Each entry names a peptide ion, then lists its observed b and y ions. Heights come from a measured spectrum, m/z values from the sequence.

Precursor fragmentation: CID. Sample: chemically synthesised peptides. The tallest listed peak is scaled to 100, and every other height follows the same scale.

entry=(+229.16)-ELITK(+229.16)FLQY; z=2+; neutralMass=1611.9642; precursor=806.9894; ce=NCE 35
m/z  intensity  label
359.213  12  b1+
472.297  14  b2+
522.347  18  b5++
585.381  12  b3+
595.881  43  b6++
652.423  57  b7++
686.429  5  b4+
716.452  100  b8++
927.550  8  y5+
1028.598  21  y6+
1043.687  3  b5+
1141.682  11  y7+
1190.755  4  b6+
1254.766  11  y8+
1303.839  5  b7+

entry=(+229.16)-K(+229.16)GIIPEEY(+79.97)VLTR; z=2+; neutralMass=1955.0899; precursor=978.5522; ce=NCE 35
m/z  intensity  label
389.251  1  y3+
488.319  1  y4+
548.860  1  b6++
587.428  23  b1+
613.381  2  b7++
644.450  12  b2+
685.342  2  y11++
731.349  12  y5+
734.896  11  b8++
757.534  53  b3+
784.430  7  b9++
840.973  5  b10++
860.391  15  y6+
870.618  100  b4+
891.496  12  b11++
967.670  1  b5+
989.434  3  y7+
1086.487  100  y8+
1096.713  17  b6+
1199.571  26  y9+
1225.756  14  b7+
1312.655  4  y10+
1369.676  25  y11+
1468.785  3  b8+
1567.854  3  b9+
1680.938  3  b10+
1781.985  4  b11+

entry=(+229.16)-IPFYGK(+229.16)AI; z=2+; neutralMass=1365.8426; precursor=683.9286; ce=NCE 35
m/z  intensity  label
343.254  42  b1+
512.805  4  y7++
560.397  2  y3+
582.863  7  b6++
587.375  2  b3+
617.418  7  y4+
618.381  12  b7++
750.439  3  b4+
780.482  6  y5+
927.550  2  y6+
1024.603  100  y7+

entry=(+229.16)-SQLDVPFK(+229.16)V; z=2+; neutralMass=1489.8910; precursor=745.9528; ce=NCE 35
m/z  intensity  label
317.202  4  b1+
445.261  10  b2+
475.344  6  y2+
558.345  8  b3+
622.413  3  y3+
673.372  100  b4+
687.413  40  b8++
719.465  59  y4+
772.440  32  b5+
818.534  59  y5+
869.493  2  b6+
933.561  14  y6+
1016.561  3  b7+
1046.645  7  y7+
1174.703  4  y8+

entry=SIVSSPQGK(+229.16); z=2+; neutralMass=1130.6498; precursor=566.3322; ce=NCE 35
m/z  intensity  label
201.123  6  b2+
300.192  12  b3+
329.708  24  y4++
373.224  10  y5++
376.276  10  y1+
387.224  6  b4+
416.740  10  y6++
433.297  13  y2+
466.274  42  y7++
474.256  16  b5+
522.816  8  y8++
561.356  3  y3+
658.409  100  y4+
699.367  5  b7+
745.441  17  y5+
756.389  4  b8+
832.473  25  y6+
931.541  5  y7+

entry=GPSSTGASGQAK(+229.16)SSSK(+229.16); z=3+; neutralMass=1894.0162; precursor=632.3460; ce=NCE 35
m/z  intensity  label
242.114  2  b3+
329.146  1  b4+
376.276  8  y1+
430.193  3  b5+
463.308  12  y2+
487.215  2  b6+
497.818  19  y5++
533.337  21  y6++
550.340  11  y3+
558.252  4  b7+
597.366  9  y7++
625.877  16  y8++
637.372  8  y4+
645.284  2  b8+
669.393  66  y9++
673.349  6  b13++
702.305  1  b9+
704.912  31  y10++
716.865  5  b14++
733.422  100  y11++
760.381  4  b15++
783.946  42  y12++
827.462  22  y13++
830.364  2  b10+
870.978  15  y14++
901.401  2  b11+

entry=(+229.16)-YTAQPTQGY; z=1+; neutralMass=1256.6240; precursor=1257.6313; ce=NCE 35
m/z  intensity  label
393.234  5  b1+
494.281  11  b2+
565.318  24  b3+
693.377  100  b4+
790.430  2  b5+
865.405  2  y8+
891.477  10  b6+
1019.536  34  b7+
1076.557  18  b8+

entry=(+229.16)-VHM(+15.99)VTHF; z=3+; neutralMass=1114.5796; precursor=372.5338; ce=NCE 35
m/z  intensity  label
166.086  56  y1+
233.652  61  b2++
303.145  17  y2+
307.170  39  b3++
325.652  44  y5++
329.239  28  b1+
356.704  17  b4++
404.193  17  y3+
407.228  17  b5++
466.298  89  b2+
475.758  100  b6++
503.261  28  y4+
650.297  17  y5+
813.449  6  b5+

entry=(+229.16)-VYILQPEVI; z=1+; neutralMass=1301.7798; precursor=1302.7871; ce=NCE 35
m/z  intensity  label
457.266  1  y4+
492.302  11  b2+
605.386  20  b3+
718.470  26  b4+
846.529  100  b5+
974.556  1  y8+
1072.624  12  b7+
1171.692  34  b8+